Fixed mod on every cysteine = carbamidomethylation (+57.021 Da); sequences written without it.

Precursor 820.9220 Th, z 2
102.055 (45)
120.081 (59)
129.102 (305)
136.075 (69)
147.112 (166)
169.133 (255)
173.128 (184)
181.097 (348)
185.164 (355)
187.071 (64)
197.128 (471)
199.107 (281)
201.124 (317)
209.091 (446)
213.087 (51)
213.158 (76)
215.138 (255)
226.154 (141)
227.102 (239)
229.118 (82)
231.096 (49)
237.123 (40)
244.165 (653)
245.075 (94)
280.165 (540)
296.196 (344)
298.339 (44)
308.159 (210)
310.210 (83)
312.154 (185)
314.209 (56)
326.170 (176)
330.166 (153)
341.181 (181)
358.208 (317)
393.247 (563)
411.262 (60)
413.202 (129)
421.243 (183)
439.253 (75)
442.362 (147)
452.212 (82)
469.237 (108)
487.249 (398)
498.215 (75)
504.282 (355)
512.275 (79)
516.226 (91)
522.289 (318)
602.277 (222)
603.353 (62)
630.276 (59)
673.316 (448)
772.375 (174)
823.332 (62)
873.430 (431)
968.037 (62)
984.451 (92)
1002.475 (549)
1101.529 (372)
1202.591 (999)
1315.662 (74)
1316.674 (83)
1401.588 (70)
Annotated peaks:
- y1, 147.112
- y2, 244.165
- y3, 358.208
- y4, 487.249
- y5, 602.277
- y6, 673.316
- y7, 772.375
- y8, 873.430
- y9, 1002.475
- y10, 1101.529
- y11, 1202.591
- y12, 1315.662
- b2, 227.102
- b3, 326.170
- b4, 439.253
- y1-18, 129.102
- y2-18, 226.154
- y3-17, 341.181
- y4-18, 469.237
- y9-18, 984.451
- b2-18, 209.091
- b3-18, 308.159
- b4-18, 421.243
- b5-18, 522.289
- a1, 102.055
- a2, 199.107
- a4, 411.262
- internal PV-28, 169.133
- internal TV-28, 173.128
- internal VI-28, 185.164
- internal AD, 187.071
- internal PV, 197.128
- internal TV, 201.124
- internal ET-18, 213.087
- internal VI, 213.158
- internal IT, 215.138
- internal VE, 229.118
- internal ET, 231.096
- internal DE, 245.075
- internal PVI, 310.210
- internal TVE-18, 312.154
- internal TVE, 330.166
- y12 iso1, 1316.674
Possible sequences:
#1 EPVITVETVADENPK: 99%
Monoisotopic mass: 1639.8305 Da | Precursor mass error: -0.6 ppm | Intensity explained: 76% | Bond coverage: 13 of 14 | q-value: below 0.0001 | From protein: Uncharacterized protein (HMPREF9195_01290, A0AA87TF21) | Position in protein: 46-60 | Residues the ladder does not order: E1-P2

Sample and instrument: Sample conditions: material: cell pellet. Proteins were digested with trypsin. Acquired on Q Exactive.